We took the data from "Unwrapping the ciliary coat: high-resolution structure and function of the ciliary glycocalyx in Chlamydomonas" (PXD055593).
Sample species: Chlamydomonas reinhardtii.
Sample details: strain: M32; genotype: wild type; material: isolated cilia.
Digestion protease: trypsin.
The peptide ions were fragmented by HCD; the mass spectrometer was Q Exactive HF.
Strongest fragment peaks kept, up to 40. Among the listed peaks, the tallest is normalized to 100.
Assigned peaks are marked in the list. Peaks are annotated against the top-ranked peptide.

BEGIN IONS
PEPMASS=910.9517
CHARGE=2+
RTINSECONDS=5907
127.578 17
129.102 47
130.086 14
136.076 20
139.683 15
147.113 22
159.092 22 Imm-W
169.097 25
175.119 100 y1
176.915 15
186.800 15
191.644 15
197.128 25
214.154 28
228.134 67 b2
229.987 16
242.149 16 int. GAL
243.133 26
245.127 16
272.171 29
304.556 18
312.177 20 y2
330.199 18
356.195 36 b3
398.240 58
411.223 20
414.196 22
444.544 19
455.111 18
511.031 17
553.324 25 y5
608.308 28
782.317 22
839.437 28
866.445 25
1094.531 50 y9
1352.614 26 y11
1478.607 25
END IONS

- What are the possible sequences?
  VQQLEEPWEEGALHR
Estimated confidence: near certain, 99%

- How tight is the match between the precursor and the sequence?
  m/z calculated: 910.9499. Resulting error: +1.9 ppm.

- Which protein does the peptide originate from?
  Uncharacterized protein (CHLRE_13g562250v5, A0A2K3CZ11), residues 1273 to 1287.

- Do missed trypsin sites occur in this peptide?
  No missed cleavages.